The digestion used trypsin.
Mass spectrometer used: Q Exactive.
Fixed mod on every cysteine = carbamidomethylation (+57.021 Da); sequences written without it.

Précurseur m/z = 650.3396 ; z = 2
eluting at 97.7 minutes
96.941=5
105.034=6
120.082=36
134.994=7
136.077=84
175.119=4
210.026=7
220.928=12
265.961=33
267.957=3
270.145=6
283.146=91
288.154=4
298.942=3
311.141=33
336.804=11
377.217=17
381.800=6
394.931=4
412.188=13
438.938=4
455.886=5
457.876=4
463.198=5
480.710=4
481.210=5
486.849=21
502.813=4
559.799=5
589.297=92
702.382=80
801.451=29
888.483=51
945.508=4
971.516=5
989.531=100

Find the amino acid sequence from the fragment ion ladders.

With a charge of 2+, the precursor at m/z 650.3396 amounts to 1298.665 Da as a neutral molecule.

y-ion ladder, read starting at the C-terminus, from H2O plus a proton (19.018):
y1 175.119: +156.101 = R
y3 377.217: +202.098 = possibly T + T
y5 589.297: +212.080 = possibly D + P
y6 702.382: +113.085 = L/I
y7 801.451: +99.069 = V
y8 888.483: +87.032 = S
y9 989.531: +101.048 = T
Last y ion to whole peptide (MH+): 310.14 = possibly F + Y

b ions, from the N-terminus, starting at a proton (1.007):
b2 311.141: +310.134 = possibly F + Y
b3 412.188: +101.047 = T

Putting the steps together: <gap 310.134>TSVL<gap 212.080><gap 202.098>R. This is not a full sequence. I and L are not distinguished.

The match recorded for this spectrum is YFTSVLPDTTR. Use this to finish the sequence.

The gap of 310.134 is YF, calculated 310.132.
The gap of 212.080 is PD, calculated 212.080.
The gap of 202.098 is TT, calculated 202.095.
Calculated mass 1298.651 Da; observed 1298.665 Da.

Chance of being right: 0.90
Interpreted peaks: 989.53 (y9), 589.30 (y5), 283.15 (a2), 136.08 (immonium Y), 702.38 (y6), 888.48 (y8), 120.08 (immonium F), 311.14 (b2), 801.45 (y7), 377.22 (y3), 412.19 (b3), 971.52 (y9-H2O), 481.21 (b4-H2O), 559.80 (y10-H2O++), 175.12 (y1)